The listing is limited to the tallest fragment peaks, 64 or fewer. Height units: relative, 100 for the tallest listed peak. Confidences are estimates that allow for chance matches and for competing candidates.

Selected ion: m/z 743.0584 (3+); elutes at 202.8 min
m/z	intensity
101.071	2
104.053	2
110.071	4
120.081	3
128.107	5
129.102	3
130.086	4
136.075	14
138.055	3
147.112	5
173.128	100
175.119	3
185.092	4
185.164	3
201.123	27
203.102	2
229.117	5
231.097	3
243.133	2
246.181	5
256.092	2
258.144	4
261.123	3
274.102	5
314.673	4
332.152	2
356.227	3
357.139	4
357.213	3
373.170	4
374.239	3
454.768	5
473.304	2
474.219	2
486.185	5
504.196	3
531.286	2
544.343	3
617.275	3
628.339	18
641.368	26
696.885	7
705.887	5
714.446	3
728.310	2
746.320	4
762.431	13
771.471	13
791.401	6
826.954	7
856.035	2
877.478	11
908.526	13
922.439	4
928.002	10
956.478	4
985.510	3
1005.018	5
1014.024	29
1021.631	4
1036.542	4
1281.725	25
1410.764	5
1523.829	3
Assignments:
173.128,a2
1014.024,y19(2+)
201.123,b2
641.368,y12(2+)
1281.725,y12
136.075,imm. Y
762.431,y14(2+)
908.526,y9
771.471,y8
877.478,y16(2+)
928.002,y17(2+)
826.954,y15(2+)
696.885,y13-H2O(2+)
246.181,y2
274.102,int. GDT
1410.764,y13
454.768,y9(2+)
147.112,y1
705.887,y13(2+)
1005.018,y19-H2O(2+)
373.170,b4
110.071,imm. H
130.086,y1-NH3
258.144,b3
185.092,int. TT-H2O
261.123,int. PY
374.239,y3
129.102,y1-H2O
985.510,y18(2+)
231.097,int. TE
714.446,y7
544.343,y5
357.213,y3-NH3
356.227,y3-H2O
203.102,int. TT
474.219,b5
243.133,int. EL
256.092,int. GDT-H2O
101.071,imm. Q
473.304,y4
First choice: SIGDTTELEPYLHGGIAVQVK
How sure: 0.99
Next best: -
Modified residues: none
Calculated mass: 2226.1532 Da
Explained intensity: 80%

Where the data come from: The sample was sourced from Homo sapiens. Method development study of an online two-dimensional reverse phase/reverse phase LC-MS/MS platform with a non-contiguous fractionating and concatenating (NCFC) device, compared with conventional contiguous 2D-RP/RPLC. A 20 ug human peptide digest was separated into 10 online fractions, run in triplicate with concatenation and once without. Sample details: fraction: 07. Fragmentation mode: HCD.